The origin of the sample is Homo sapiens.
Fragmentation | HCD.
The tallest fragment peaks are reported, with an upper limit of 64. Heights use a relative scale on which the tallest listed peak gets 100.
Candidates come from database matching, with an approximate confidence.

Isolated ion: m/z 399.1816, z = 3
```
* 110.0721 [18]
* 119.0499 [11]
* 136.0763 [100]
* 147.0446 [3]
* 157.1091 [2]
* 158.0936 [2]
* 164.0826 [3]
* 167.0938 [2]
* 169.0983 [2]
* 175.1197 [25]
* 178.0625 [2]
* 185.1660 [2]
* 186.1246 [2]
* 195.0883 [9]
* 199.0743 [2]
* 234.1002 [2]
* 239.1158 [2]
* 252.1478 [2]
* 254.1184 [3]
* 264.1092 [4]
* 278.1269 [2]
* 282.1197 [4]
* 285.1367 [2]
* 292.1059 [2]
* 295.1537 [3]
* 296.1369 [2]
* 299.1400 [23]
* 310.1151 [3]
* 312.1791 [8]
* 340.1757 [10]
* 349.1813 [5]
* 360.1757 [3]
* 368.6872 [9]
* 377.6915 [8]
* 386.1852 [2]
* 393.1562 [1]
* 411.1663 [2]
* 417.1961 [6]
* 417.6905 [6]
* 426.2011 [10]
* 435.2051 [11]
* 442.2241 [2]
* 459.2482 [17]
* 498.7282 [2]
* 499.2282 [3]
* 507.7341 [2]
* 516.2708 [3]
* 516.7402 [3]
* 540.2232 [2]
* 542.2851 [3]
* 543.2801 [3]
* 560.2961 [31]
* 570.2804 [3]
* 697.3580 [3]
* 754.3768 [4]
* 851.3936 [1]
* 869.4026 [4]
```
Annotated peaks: 175.1197: y1 +R, 312.1791: y2 +H, 459.2482: y3 +F, 560.2961: y4 +T, 697.3580: y5 +H, 349.1813: y5++, 754.3768: y6 +G, 377.6915: y6++, 869.4026: y7 +N(deam), 435.2051: y7++, 516.7402: y8++ +Y, 157.1091: y1-H2O, 158.0936: y1-NH3, 295.1537: y2-NH3, 442.2241: y3-NH3, 542.2851: y4-H2O, 340.1757: y5-H2O++, 368.6872: y6-H2O++, 851.3936: y7-H2O, 426.2011: y7-H2O++, 507.7341: y8-H2O++, 310.1151: b5-NH3++, 299.1400: a2, 167.0938: int GH-CO, 195.0883: int GH, 239.1158: int HT, 278.1269: int GHT-H2O, 285.1367: int FH, 296.1369: int GHT, 386.1852: int HTF, 411.1663: int N(deam)GHT, 110.0721: Imm-H, 136.0763: Imm-Y
Proposed sequence: YYN(deam)GHTFHR
Est. probability: 99%
Precursor mass error: +1.9 ppm
Intensity explained: 82%
Cleavages seen: 8 of 8
From protein: Peptidylprolyl isomerase domain and WD repeat-containing protein 1 (PPWD1, Q96BP3)
Protein's organism: Homo sapiens
Order taken from the database: none